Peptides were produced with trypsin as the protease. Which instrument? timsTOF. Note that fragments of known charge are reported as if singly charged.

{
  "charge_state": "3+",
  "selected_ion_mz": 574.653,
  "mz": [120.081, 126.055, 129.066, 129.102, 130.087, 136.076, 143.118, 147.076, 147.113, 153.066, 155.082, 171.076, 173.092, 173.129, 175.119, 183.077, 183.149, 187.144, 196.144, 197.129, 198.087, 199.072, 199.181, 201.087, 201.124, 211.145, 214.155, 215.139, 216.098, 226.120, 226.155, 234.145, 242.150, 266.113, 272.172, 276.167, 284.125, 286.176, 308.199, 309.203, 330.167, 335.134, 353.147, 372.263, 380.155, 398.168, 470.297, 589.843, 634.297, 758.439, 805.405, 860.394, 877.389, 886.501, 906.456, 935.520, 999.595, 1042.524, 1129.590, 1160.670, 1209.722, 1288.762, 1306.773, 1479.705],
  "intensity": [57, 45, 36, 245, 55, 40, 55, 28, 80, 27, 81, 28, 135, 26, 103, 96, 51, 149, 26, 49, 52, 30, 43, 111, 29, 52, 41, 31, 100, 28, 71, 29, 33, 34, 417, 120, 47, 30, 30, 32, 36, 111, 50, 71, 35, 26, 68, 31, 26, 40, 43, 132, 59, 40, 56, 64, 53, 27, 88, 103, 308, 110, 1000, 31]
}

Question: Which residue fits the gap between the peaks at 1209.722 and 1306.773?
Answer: A gap of 97.051 fits proline (P), residue mass 97.053.

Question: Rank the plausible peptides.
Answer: EATNPPIIQEEKPKK
Conf.: 99%

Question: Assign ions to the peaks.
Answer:
- 129.102: y1-H2O
- 130.087: y1-NH3
- 147.113: y1
- 173.092: a2
- 183.077: b2-H2O
- 183.149: internal PI-CO
- 198.087: internal TN-H2O
- 201.087: b2
- 211.145: internal PI
- 214.155: internal IQ-CO
- 216.098: internal TN
- 226.155: internal KP
- 242.150: internal IQ
- 284.125: b3-H2O
- 308.199: internal PPI
- 372.263: y3
- 398.168: b4-H2O
- 758.439: y6
- 886.501: y7
- 1209.722: y10
- 1288.762: y11-H2O
- 1306.773: y11

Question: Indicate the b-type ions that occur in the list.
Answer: b2.

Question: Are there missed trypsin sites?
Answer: 1: after K14.

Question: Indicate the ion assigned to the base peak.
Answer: The signal at m/z 1306.773 corresponds to y11, namely the last 11 residues (PPIIQEEKPKK), charge 1+.

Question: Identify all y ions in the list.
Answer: y1, y3, y6, y7, y10 and y11.